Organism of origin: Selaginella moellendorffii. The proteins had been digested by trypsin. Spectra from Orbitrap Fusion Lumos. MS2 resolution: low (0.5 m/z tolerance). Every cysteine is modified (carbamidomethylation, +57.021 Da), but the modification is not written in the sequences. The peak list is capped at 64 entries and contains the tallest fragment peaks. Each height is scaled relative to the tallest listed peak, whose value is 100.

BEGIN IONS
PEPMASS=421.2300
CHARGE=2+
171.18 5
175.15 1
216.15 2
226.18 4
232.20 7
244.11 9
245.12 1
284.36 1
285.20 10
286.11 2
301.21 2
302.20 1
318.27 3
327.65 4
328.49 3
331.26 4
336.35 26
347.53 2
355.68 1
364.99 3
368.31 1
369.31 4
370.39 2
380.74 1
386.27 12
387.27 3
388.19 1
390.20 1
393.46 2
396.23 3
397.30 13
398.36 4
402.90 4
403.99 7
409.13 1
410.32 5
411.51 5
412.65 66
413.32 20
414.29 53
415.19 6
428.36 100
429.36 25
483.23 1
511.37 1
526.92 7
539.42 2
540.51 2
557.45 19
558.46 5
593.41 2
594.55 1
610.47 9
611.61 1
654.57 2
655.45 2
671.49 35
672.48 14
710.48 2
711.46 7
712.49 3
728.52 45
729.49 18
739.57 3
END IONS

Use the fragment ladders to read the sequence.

The neutral mass calculated from the precursor m/z 421.2300 and charge 2+ is 840.445 Da.

Reading the y ions from the C-terminus, with water plus a proton (19.018) as the start:
y2 232.20: +213.18 = possibly G + R, or N + V
y3 331.26: +99.06 = V
y4 428.36: +97.10 = P
y5 557.45: +129.09 = E
y6 671.49: +114.04 = N
y7 728.52: +57.03 = G
End of the y ladder to MH+: 112.93 = L/I

From a start of one proton (1.007), the b ions read from the N-terminal end:
b2 171.18: +170.17 = possibly A + V, or G + L/I
b3 285.20: +114.02 = N
b4 414.29: +129.09 = E
b6 610.47: +196.18 = possibly P + V
MH+ minus water minus the last b ion: 212.97 = possibly G + R, or N + V

That gives LGNEPV[gap 213.18]; these steps do not settle the rest. Leu and Ile weigh the same, so both are written L.

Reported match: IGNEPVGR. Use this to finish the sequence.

GR weighs 213.123, for the gap of 213.18.
The whole peptide comes to 840.445 Da, against 840.445 measured.

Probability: 0.99
Annotated peaks:
171.18	b2
232.20	y2
285.20	b3
331.26	y3
336.35	y6++
386.27	a4
396.23	b4-H2O
397.30	b4-NH3
398.36	b4-NH3 iso1
410.32	y4-H2O
412.65	p-H2O++
414.29	b4
415.19	b4 iso1
428.36	y4
429.36	y4 iso1
539.42	y5-H2O
557.45	y5
558.46	y5 iso1
593.41	b6-NH3
610.47	b6
611.61	b6 iso1
671.49	y6
672.48	y6 iso1
711.46	y7-NH3
712.49	y7-NH3 iso1
728.52	y7
729.49	y7 iso1